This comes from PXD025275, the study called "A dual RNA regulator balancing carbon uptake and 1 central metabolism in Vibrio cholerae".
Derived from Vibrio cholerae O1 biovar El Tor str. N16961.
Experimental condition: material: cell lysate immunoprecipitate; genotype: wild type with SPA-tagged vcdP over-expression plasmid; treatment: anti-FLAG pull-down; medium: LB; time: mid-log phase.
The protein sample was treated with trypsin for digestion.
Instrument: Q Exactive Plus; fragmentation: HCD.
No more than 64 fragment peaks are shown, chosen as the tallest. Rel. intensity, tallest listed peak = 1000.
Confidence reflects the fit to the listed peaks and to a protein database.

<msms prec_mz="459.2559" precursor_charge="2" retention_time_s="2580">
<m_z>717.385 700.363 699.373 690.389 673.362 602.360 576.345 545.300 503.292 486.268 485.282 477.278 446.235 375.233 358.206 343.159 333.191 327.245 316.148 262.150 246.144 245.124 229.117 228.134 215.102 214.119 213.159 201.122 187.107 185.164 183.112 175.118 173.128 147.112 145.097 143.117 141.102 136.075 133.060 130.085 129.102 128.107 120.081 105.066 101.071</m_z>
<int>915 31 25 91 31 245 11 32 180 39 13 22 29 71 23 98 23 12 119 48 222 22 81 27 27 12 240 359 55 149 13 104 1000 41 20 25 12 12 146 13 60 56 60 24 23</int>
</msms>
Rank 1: SIDVQISR (99%)
Mods: none
Elemental formula: C38H68N12O14
Precursor mass error: -0.6 ppm
Intensity explained: 72%
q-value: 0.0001
Protein: DNA-binding dual transcriptional regulator OmpR (VC_2714, Q9KNL8)
Residues: 200-207
Species: Vibrio cholerae
Annotated peaks:
101.071,immonium Q
173.128,a2
175.118,y1
183.112,b2-H2O
187.107,int(DV-CO)
201.122,b2
215.102,int(DV)
228.134,int(VQ)
229.117,int(ID)
245.124,y2-NH3
262.150,y2
316.148,b3
343.159,int(DVQ)
358.206,y3-NH3
375.233,y3
485.282,y4-H2O
486.268,y4-NH3
503.292,y4
602.360,y5
699.373,y6-H2O
700.363,y6-NH3
717.385,y6